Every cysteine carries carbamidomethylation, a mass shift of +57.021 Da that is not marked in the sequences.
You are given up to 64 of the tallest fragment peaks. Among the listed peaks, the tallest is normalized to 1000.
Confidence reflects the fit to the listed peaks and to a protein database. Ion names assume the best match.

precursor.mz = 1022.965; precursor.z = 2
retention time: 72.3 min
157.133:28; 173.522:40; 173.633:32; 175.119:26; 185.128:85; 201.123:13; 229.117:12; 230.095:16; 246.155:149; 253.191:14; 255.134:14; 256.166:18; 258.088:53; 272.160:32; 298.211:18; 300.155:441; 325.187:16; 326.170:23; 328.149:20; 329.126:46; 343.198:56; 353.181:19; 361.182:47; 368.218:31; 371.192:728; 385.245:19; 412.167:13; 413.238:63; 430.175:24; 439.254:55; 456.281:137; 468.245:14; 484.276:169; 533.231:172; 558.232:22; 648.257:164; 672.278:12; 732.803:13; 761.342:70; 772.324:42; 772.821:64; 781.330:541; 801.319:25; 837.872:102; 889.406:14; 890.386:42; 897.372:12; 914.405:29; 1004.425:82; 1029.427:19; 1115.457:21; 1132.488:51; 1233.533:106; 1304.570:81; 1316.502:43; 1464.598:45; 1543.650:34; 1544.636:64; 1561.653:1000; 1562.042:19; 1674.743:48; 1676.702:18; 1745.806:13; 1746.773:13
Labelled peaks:
175.12 → y1
246.16 → y2
361.18 → y3
533.23 → y5
648.26 → y6
761.34 → y7
890.39 → y8
1004.43 → y9
1132.49 → y10
1233.53 → y11
1304.57 → y12
1464.60 → y13
732.80 → y13(2+)
1561.65 → y14
781.33 → y14(2+)
1674.74 → y15
837.87 → y15(2+)
300.16 → b3
371.19 → b4
484.28 → b5
1115.46 → y10-NH3
558.23 → y10-NH3(2+)
1543.65 → y14-H2O
1544.64 → y14-NH3
772.32 → y14-H2O(2+)
772.82 → y14-NH3(2+)
353.18 → b4-H2O
272.16 → a3
343.20 → a4
456.28 → a5
157.13 → int IA-CO
185.13 → int IA
201.12 → int DI-CO
229.12 → int DI
230.10 → int PC-CO
258.09 → int PC
298.21 → int IAL
329.13 → int PCA
413.24 → int DIAL
430.18 → int PCAT
672.28 → int PCATQN
Proposed peptide: ADIALPCATQNELN[Deamidated]GDDAR
Reliability: 99%
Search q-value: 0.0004; Neutral mass: 2043.915 Da

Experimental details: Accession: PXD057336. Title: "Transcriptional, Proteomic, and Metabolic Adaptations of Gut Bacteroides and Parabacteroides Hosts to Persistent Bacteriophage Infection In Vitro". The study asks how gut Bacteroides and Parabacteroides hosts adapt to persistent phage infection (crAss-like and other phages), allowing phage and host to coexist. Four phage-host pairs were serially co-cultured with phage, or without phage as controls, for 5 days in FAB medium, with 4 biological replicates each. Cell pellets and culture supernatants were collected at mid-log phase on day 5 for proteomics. Digestion protease: trypsin. Note that the data were acquired on Orbitrap Exploris 480 with HCD fragmentation.